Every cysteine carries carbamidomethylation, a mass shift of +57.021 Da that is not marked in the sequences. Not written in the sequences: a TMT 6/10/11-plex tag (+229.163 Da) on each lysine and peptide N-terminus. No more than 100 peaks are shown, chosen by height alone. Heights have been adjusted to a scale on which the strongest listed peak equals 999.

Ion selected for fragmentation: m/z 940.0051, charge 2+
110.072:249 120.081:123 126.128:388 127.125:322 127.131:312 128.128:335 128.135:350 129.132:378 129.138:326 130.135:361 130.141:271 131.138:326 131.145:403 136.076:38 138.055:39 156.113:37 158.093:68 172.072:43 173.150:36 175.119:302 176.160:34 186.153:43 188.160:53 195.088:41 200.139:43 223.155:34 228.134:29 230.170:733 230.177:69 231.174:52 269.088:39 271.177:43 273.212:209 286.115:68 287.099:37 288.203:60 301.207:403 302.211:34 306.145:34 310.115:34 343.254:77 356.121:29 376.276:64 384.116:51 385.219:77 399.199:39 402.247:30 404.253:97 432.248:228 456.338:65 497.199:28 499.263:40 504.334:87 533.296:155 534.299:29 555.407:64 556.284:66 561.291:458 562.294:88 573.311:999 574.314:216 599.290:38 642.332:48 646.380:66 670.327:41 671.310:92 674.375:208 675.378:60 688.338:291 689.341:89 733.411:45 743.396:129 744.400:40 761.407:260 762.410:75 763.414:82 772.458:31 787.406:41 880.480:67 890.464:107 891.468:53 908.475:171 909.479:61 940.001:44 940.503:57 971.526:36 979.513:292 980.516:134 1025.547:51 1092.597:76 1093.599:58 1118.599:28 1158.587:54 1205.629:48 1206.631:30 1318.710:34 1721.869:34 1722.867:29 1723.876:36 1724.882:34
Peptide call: AMELSFALVN[+0.9840]GNNIR
ID confidence: near certain
PTMs: deamidation on N10; Monoisotopic mass: 1877.9872 Da; Bonds covered: 13 of 14; Protein: AP-1 complex subunit gamma-1 (AP1G1, O43747); Species: Homo sapiens; Neutral mass: 1877.996 Da; Stretches of unproven order: G11-N12
Peak assignments: 120.08 immonium F, 126.13 reporter, 127.13 reporter, 127.13 reporter, 128.13 reporter, 128.14 reporter, 129.13 reporter, 129.14 reporter, 130.14 reporter, 130.14 reporter, 131.14 reporter, 131.15 reporter, 158.09 y1-NH3, 172.07 int GN, 175.12 y1, 200.14 int NI-CO, 228.13 int NI, 230.17 whole tag, 231.17 whole tag M+1, 271.18 y2-NH3, 273.21 a1, 286.12 int GNN, 287.10 int N[+0.9840]GN, 288.20 y2, 301.21 b1, 302.21 b1 M+1, 306.15 int SFA, 385.22 y3-NH3, 399.20 int GNNI, 402.25 y3, 404.25 a2, 432.25 b2, 499.26 y4-NH3, 533.30 a3, 534.30 a3 M+1, 556.28 y5-NH3, 561.29 b3, 562.29 b3 M+1, 573.31 y5, 574.31 y5 M+1, 646.38 a4, 671.31 y6-NH3, 674.38 b4, 675.38 b4 M+1, 688.34 y6, 689.34 y6 M+1, 733.41 a5, 743.40 b5-H2O, 744.40 b5-H2O M+1, 761.41 b5, 762.41 b5 M+1, 787.41 y7, 880.48 a6, 890.46 b6-H2O, 891.47 b6-H2O M+1, 908.48 b6, 909.48 b6 M+1, 940.00 precursor++, 940.50 precursor++ M+1, 971.53 y9, 979.51 b7, 980.52 b7 M+1, 1092.60 b8, 1093.60 b8 M+1, 1118.60 y10, 1205.63 y11, 1206.63 y11 M+1, 1318.71 y12

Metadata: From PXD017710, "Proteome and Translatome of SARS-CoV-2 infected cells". Species: Homo sapiens. Proteins were cut into peptides with trypsin. Run on Q Exactive HF, fragmented with HCD.